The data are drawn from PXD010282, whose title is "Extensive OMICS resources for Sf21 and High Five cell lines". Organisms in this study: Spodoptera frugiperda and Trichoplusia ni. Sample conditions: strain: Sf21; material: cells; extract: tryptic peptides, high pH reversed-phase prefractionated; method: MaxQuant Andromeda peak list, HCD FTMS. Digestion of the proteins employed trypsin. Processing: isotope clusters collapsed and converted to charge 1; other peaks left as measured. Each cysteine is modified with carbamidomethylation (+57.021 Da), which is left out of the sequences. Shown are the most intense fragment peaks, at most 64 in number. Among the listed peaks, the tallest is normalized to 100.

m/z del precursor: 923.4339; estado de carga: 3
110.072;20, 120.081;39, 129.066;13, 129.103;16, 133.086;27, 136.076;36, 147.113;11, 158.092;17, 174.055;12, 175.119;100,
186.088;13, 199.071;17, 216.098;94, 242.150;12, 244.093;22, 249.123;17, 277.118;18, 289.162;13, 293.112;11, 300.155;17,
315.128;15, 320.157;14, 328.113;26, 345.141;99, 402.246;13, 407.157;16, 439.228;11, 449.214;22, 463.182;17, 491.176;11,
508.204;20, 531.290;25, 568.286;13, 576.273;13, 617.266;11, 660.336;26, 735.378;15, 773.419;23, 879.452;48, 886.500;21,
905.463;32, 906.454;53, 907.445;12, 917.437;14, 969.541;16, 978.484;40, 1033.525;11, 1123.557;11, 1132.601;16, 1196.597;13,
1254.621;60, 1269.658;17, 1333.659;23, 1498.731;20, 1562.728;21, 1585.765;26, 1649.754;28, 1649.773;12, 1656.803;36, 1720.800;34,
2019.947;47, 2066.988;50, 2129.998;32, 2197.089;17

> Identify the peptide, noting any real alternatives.
TNEYLQGEIASGGDHYM(ox)LLEEINR (secure, 99%)

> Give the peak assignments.
y1 175.12, b3 345.14, b2 216.10, y18 2019.95, y15-CH4SO 1656.80, imm Y 136.08, y15 1720.80, y19-H2O 2130.00, y14 1649.75, b3-NH3 328.11, y5 660.34, y14-CH4SO 1585.77, y4 531.29, y6 773.42, y10 1333.66, int. NE 244.09, y7 886.50, y13 1562.73, b4 508.20, imm H 110.07, y13-CH4SO 1498.73, y1-NH3 158.09, b2-NH3 199.07, y10-CH4SO 1269.66, int. GEI 300.16, y20-CH4SO 2197.09, y8-CH4SO 969.54, y9-CH4SO 1132.60, int. NEY 407.16, int. QGE 315.13, y16²⁺ 917.44, y9 1196.60, y3 402.25, int. QG 186.09, y2 289.16, int. LQ 242.15, int. EY 293.11, b4-NH3 491.18

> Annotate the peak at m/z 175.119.
mz=175.119; ion=y1; description=the last residue (R), charge 1+

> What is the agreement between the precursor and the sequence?
The theoretical value, m/z 923.4326, yields a relative error of +1.4 ppm.

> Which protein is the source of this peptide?
SFRICE_025292 (SFRICE_025292, A0A2H1WJH4, Spodoptera frugiperda), residues 91 to 114; number of other genes with the same peptide: 1.

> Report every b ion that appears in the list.
b2, b3 and b4.